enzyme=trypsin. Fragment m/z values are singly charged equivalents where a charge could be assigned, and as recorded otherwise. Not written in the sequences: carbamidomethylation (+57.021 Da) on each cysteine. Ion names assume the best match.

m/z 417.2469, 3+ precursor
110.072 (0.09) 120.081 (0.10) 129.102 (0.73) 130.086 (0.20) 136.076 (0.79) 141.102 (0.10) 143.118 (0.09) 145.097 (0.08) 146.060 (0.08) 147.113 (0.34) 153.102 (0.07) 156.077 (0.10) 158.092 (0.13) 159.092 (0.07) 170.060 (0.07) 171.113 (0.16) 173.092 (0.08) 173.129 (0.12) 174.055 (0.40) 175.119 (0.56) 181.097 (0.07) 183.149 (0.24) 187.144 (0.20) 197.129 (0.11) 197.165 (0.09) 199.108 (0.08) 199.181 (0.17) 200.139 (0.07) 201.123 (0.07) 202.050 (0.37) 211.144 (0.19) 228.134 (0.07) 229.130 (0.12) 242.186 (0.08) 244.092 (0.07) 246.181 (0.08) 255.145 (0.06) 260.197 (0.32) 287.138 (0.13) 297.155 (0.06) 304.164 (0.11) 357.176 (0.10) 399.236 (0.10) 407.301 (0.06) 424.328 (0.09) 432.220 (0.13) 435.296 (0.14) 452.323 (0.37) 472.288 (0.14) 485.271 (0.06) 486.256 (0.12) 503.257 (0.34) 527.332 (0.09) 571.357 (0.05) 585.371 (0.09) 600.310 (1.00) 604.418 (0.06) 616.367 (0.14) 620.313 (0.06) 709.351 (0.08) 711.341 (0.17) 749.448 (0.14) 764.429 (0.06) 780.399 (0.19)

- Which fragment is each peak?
  y1 = 175.119; y2 = 304.164; y3 = 432.220; y4 = 503.257; y5 = 600.310; b2 = 242.186; b4 = 452.323; y1-NH3 = 158.092; y2-NH3 = 287.138; y7-H2O = 780.399; b4-NH3 = 435.296; a4 = 424.328; int(PAQ) = 297.155

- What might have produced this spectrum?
  KLPIPTPAQER (confident)

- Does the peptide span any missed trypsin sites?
  Missed sites: 1, after K1.

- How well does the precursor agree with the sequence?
  The m/z should be 417.2470 in theory, so the error is -0.1 ppm.